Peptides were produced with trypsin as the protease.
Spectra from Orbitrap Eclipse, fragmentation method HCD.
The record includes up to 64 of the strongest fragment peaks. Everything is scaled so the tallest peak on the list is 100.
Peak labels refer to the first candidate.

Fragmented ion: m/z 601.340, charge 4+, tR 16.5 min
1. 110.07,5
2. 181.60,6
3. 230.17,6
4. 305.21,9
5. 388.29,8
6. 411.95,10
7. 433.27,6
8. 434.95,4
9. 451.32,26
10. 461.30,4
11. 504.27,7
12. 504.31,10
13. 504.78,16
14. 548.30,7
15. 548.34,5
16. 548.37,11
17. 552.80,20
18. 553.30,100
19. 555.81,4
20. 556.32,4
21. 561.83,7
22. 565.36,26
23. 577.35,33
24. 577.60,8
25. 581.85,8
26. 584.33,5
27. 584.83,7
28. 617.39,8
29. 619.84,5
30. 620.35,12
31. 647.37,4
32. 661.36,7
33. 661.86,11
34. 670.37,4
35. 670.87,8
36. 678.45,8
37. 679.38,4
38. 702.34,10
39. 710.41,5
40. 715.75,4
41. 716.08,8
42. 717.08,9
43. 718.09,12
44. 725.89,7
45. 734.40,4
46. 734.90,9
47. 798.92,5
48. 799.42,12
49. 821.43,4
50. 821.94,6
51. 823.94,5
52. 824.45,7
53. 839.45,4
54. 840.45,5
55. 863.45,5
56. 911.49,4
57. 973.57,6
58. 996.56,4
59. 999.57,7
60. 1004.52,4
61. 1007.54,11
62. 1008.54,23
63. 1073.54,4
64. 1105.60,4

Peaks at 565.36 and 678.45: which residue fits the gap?
The two peaks differ by 113.09; this matches leucine or isoleucine (L/I), residue mass 113.08.

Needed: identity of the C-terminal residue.
K = lysine.

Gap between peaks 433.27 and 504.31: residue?
With a residue mass of 71.04, alanine (A) matches the gap of 71.04.

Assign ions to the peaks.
{"451.32": "y1 +K(tmtpro)", "565.36": "y2 +N", "678.45": "y3 +L", "433.27": "b1 +(tmtpro)-Q", "504.31": "b2 +A", "617.39": "b3 +L", "973.57": "b6 +LNE", "555.81": "b7^2 +H", "584.33": "b8^2 +G", "619.84": "b9^2 +A", "670.37": "b10^2 +T", "734.40": "b11^2 +Q", "798.92": "b12^2 +E", "548.34": "y2-17", "661.36": "b10-18^2", "110.07": "imm H", "305.21": "intact tag", "556.32": "b7^2 iso1", "584.83": "b8^2 iso1"}

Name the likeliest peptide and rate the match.
(tmtpro)-QALLNEHGATQEQLNK(tmtpro), very high, 99%

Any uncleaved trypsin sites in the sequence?
Missed sites: 0.

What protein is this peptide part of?
Hyaluronan mediated motility receptor (Hmmr, Q00547), residues 689 to 704.

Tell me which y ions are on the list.
y1, y2 and y3.